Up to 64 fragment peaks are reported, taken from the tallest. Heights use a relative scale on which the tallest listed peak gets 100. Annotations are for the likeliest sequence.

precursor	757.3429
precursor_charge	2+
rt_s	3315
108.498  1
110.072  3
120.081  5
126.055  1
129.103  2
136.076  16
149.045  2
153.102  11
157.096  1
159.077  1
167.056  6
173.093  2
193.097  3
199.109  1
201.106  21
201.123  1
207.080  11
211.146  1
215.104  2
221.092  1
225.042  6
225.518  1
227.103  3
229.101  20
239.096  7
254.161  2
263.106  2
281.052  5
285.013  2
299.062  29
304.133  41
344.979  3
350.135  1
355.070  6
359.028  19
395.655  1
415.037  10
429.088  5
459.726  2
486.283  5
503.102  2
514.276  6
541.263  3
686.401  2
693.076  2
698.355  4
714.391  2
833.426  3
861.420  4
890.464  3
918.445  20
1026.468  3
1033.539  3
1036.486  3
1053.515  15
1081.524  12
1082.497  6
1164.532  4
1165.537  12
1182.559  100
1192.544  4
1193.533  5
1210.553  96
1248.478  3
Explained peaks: 136.08: imm(Y) | 207.08: y2 | 254.16: b2 | 304.13: y3 | 350.14: internal-GYE | 459.73: b8^2 | 486.28: a4 | 514.28: b4 | 541.26: b9^2 | 698.36: b6 | 833.43: a7 | 861.42: b7 | 918.45: b8 | 1053.52: a9 | 1081.52: b9 | 1182.56: a10 | 1192.54: b10-H2O | 1193.53: b10-NH3 | 1210.55: b10
Top hit: RPPYPSYGYEPMG
Confidence: high
Competing matches: nothing close
Modified residues: none
Share of listed intensity explained: 61%
Source protein: Amelogenin, X isoform (AMELX, Q99217)
Position in protein: 46-58
Order not fixed by the main ion series: R1-P2, P3-Y4, P5-S6, M12-G13

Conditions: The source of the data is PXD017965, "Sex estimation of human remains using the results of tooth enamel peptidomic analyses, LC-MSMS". The specimen is from Homo sapiens. The sample: material: tooth enamel (archaeological remains). Proteolytic digestion was not part of the sample preparation. Acquisition was done on Q Exactive.